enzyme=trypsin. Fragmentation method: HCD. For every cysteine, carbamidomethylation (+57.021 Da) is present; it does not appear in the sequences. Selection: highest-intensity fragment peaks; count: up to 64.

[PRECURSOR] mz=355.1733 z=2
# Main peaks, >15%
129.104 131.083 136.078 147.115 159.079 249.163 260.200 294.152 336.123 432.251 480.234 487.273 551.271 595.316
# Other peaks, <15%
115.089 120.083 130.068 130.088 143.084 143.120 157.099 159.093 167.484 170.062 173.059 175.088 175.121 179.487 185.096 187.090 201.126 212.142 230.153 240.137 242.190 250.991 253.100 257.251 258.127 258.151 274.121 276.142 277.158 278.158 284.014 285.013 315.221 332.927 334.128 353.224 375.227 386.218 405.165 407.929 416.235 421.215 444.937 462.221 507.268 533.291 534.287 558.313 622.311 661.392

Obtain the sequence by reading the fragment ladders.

Since the precursor at m/z 355.1733 has charge 2+, its neutral mass is 708.332 Da.

Here is the y series, read from the C-terminus and starting from water plus a proton (19.018):
y1 147.115: +128.097 = K
y2 294.152: +147.037 = M(+15.99)
y3 480.234: +186.082 = W
y4 551.271: +71.037 = A
y5 622.311: +71.040 = A
Remainder from the last y ion to MH+: 87.03 = S

SAAWM(ox)K, calculated mass 708.326 Da, is the peptide that was matched.

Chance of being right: 99%
Ion assignments: 131.083 is a(2), 551.271 is y(4), 129.104 is y(1)-H2O, 159.079 is b(2), 487.273 is y(4)-CH4SO, 147.115 is y(1), 294.152 is y(2), 480.234 is y(3), 622.311 is y(5), 130.088 is y(1)-NH3, 230.153 is y(2)-CH4SO, 416.235 is y(3)-CH4SO, 462.221 is y(3)-H2O, 159.093 is immonium W, 558.313 is y(5)-CH4SO, 405.165 is int AWM(ox), 276.142 is y(4)++